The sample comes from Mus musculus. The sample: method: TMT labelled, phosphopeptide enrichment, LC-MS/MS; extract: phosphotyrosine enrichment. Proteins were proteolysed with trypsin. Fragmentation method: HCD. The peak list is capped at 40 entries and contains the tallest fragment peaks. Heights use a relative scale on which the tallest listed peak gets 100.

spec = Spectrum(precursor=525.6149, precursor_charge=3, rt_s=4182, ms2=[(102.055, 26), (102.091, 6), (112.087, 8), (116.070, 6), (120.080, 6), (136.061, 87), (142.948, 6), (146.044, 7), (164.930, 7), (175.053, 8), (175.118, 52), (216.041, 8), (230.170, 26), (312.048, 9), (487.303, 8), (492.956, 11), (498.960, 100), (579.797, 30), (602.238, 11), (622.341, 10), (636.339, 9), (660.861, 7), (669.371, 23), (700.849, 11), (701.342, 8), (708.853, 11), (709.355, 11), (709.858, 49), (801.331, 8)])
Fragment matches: y1+ +R = 175.118, y6++ = 487.303, b2+ +(tmt)-Y(ph)E = 602.238, b4+ +AQ = 801.331, b5++ +K(tmt) = 579.797, b6++ +L = 636.339, precursor-H3PO4+++ = 492.956, imm. E = 102.055, imm. R-NH3 = 112.087, imm. Y(ph) = 216.041, whole tag = 230.170
Rank 1: (tmt)-Y(ph)EAQK(tmt)LER (prob. 0.99)
Backbone bonds with an ion: 5 of 7; Source protein: Cytosolic acyl coenzyme A thioester hydrolase (Acot7, Q91V12); Location: 195-202; Species: Mus musculus; Precursor neutral mass: 1573.823 Da